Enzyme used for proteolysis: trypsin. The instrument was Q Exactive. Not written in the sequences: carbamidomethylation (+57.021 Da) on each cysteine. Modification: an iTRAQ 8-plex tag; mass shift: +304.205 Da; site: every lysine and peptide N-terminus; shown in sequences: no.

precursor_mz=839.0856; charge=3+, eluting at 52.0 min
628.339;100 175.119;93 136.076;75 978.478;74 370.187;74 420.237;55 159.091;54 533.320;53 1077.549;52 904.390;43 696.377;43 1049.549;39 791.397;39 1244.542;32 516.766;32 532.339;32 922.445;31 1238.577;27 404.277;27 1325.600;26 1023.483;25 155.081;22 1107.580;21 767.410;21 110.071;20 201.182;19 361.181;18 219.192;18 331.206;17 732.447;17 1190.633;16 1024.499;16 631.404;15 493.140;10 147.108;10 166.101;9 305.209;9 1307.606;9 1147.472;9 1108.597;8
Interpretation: DLYANN[Ammonia-loss]VLSGGTTMYPGIADR (35%); or DLYAN[Ammonia-loss]NVLSGGTTMYPGIADR (35%)
Same sequence; the site is what is uncertain.
Ion assignments (first sequence):
* 628.339 = y6
* 175.119 = y1
* 136.076 = imm. Y
* 978.478 = b6
* 420.237 = b1
* 533.320 = b2
* 1077.549 = b7
* 696.377 = b3
* 1049.549 = a7
* 791.397 = y7
* 922.445 = y8
* 1238.577 = y12
* 1325.600 = y13
* 1023.483 = y9
* 155.081 = internal-PG
* 767.410 = b4
* 361.181 = y3
* 1190.633 = b8
* 305.209 = cleaved tag
* 1307.606 = y13-H2O